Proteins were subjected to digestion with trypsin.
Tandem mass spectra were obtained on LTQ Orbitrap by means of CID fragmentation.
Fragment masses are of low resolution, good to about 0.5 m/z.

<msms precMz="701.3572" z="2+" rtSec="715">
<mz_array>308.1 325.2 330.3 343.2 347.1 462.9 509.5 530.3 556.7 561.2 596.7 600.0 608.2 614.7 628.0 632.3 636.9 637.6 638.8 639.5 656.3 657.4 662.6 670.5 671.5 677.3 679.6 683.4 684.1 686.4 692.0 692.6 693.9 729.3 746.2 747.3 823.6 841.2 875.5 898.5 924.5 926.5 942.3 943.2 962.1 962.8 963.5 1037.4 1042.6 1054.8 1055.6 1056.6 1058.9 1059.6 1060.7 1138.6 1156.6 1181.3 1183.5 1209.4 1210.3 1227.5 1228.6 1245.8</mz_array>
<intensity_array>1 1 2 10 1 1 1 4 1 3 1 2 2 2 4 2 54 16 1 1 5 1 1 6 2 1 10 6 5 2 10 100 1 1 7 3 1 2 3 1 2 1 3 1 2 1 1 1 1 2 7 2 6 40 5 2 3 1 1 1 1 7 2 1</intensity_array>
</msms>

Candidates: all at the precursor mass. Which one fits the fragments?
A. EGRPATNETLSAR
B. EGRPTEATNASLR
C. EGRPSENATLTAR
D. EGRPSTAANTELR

Option: C; peptide: EGRPSENATLTAR. The counts of b and y ions that match are 9 for A, 9 for B, 18 for C and 11 for D.

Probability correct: 0.99
What each peak is: 561.2: y5, 632.3: y6 +A, 746.2: y7 +N, 875.5: y8 +E, 1059.6: y10 +PS, 530.3: y10^2, 636.9: y12^2 +GR, 343.2: b3 +EGR, 656.3: b6 +PSE, 841.2: b8 +NA, 942.3: b9 +T, 1055.6: b10 +L, 1156.6: b11 +T, 1227.5: b12 +A, 330.3: y3-NH3, 924.5: b9-H2O, 692.6: precursor-H2O^2, 657.4: b6 isotope, 747.3: y7 isotope, 943.2: b9 isotope, 1056.6: b10 isotope, 1060.7: y10 isotope, 1228.6: b12 isotope